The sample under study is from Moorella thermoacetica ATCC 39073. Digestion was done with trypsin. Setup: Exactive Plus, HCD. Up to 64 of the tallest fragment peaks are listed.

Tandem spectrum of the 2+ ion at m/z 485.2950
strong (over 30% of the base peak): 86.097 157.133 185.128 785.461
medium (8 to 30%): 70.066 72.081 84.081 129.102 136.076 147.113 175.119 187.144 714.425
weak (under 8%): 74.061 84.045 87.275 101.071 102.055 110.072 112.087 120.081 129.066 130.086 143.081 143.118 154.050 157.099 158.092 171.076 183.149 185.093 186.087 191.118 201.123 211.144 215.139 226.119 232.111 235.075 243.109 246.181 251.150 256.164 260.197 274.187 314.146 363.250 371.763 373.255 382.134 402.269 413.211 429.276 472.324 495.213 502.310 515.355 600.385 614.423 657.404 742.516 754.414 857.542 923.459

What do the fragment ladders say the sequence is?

At charge 2+, a precursor m/z of 485.2950 gives a neutral mass of 968.575 Da.

The y series goes from the C-terminus, and its starting value is water plus a proton (19.018):
y1 175.119: +156.101 = R
y2 274.187: +99.068 = V
y3 373.255: +99.068 = V
y4 472.324: +99.069 = V
y5 600.385: +128.061 = Q
y6 657.404: +57.019 = G
y7 714.425: +57.021 = G
y8 785.461: +71.036 = A
Delta (MH+ - last y): 184.12 = a gap consistent with A + L/I

For the b series, read from the N-terminus and start from a proton (1.007):
b2 185.128: +184.121 = a gap consistent with A + L/I
b3 256.164: +71.036 = A

These steps get as far as (184.121 Da)AGGQVVVR, leaving the gaps open.

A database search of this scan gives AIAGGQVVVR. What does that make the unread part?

AI weighs 184.121, for the gap of 184.121.
The whole peptide comes to 968.577 Da, against 968.575 measured.

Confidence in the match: 99%
Fragment assignments: 175.119 is y1, 274.187 is y2, 373.255 is y3, 472.324 is y4, 600.385 is y5, 657.404 is y6, 714.425 is y7, 785.461 is y8, 185.128 is b2, 256.164 is b3, 158.092 is y1-NH3, 157.133 is a2, 129.066 is internal AG, 186.087 is internal GQ, 243.109 is internal GGQ, 314.146 is internal AGGQ, 72.081 is imm V, 84.045 is imm Q-NH3, 86.097 is imm L/I, 101.071 is imm Q, 112.087 is imm R-NH3